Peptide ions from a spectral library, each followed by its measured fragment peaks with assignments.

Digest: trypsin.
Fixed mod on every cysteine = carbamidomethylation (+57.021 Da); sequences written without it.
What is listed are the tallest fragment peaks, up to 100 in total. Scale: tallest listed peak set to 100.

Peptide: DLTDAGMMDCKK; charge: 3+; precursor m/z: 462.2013
102.056	2	?
104.053	7	Imm-M
110.072	20	?
113.072	3	?
119.050	2	?
120.081	11	?
129.066	9	?
129.103	22	y1-H2O
130.086	10	y1-NH3
136.076	30	?
138.091	3	?
141.102	4	?
147.113	14	y1
149.045	8	?
156.102	3	?
157.098	2	?
158.093	4	?
159.077	7	?
159.091	2	?
159.113	2	?
171.077	9	?
175.119	10	?
177.885	2	?
181.061	3	?
183.113	12	?
184.097	3	?
185.166	3	?
187.144	4	?
189.088	10	?
199.072	8	?
199.181	9	?
200.139	2	?
201.124	100	a2
209.103	2	?
215.139	10	?
217.082	25	?
223.065	2	?
225.043	2	?
227.067	7	?
227.176	2	?
229.119	6	b2
232.141	3	?
234.145	6	?
235.145	8	?
244.093	6	internal-DAG
245.077	7	?
251.151	2	?
252.141	2	?
262.152	2	?
263.143	7	?
267.116	10	?
276.064	2	?
288.120	3	internal-TDA
288.203	27	?
289.134	8	?
296.198	4	?
298.138	2	?
302.085	3	?
315.178	2	?
322.188	9	?
326.134	2	?
341.018	22	?
342.017	3	?
345.687	2	?
347.183	9	?
359.029	51	?
365.194	12	?
366.440	2	?
376.134	3	?
387.693	3	?
399.231	2	?
406.678	3	y6²⁺
417.244	23	?
429.089	37	?
435.188	6	y7²⁺
435.240	9	y3
445.120	3	?
467.204	3	?
468.247	6	?
470.707	9	y8²⁺
521.312	2	?
522.268	10	?
524.247	10	?
550.263	10	y4
566.272	3	?
567.311	2	?
569.740	2	y10-H2O²⁺
578.747	7	y10²⁺
580.310	32	?
608.218	3	?
609.233	2	?
626.300	2	?
637.332	3	?
679.382	10	?
681.305	20	y5
690.305	2	?
721.304	2	?
869.367	11	y7
940.403	7	y8
942.374	2	?
Posterior probability: 0.99

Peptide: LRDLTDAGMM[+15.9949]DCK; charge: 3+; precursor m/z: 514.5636
110.072	10	?
113.072	11	?
118.053	1	?
120.081	3	?
129.066	2	internal-AG
129.103	11	y1-H2O
130.086	7	y1-NH3
133.044	2	Imm-C(cam)
136.076	3	?
141.067	2	?
147.113	11	y1
148.061	4	?
149.024	3	?
150.989	2	?
159.077	9	internal-DA-CO
161.075	4	internal-GM-CO
167.082	2	?
171.148	1	?
173.128	2	?
175.119	2	?
185.166	11	?
187.071	2	internal-DA
189.070	2	internal-GM
199.072	2	internal-TD-H2O
201.124	8	internal-DL-CO
210.026	14	?
217.082	5	internal-TD
229.118	2	internal-DL
235.658	3	?
253.166	9	b2-NH3
263.070	3	internal-M[+15.9949]D
264.498	2	?
270.192	4	b2
272.134	2	internal-RD
277.176	3	?
282.992	3	?
284.988	9	?
285.107	3	y4²⁺
307.144	45	y2
324.711	2	?
330.560	2	?
342.928	2	?
348.686	8	b6-H2O²⁺
350.627	5	y5²⁺
357.692	4	b6²⁺
361.102	2	?
385.217	15	b3
386.226	3	?
422.169	19	y3
447.232	13	?
470.313	4	?
498.304	23	b4
505.209	29	y4-CH4SO
507.477	2	?
548.282	11	?
555.327	4	?
569.206	58	y4
581.339	12	b5-H2O
599.352	11	b5
600.346	9	?
601.297	4	?
636.243	16	y5-CH4SO
642.388	4	?
670.350	3	?
672.330	3	?
684.377	2	?
693.270	32	y6-CH4SO
696.367	4	b6-H2O
700.244	14	y5
705.369	3	?
706.344	4	?
714.378	100	b6
757.268	50	y6
764.303	7	y7-CH4SO
785.424	17	b7
786.409	3	?
824.430	13	b8-H2O
828.302	11	y7
830.312	3	?
842.437	37	b8
Posterior probability: 0.98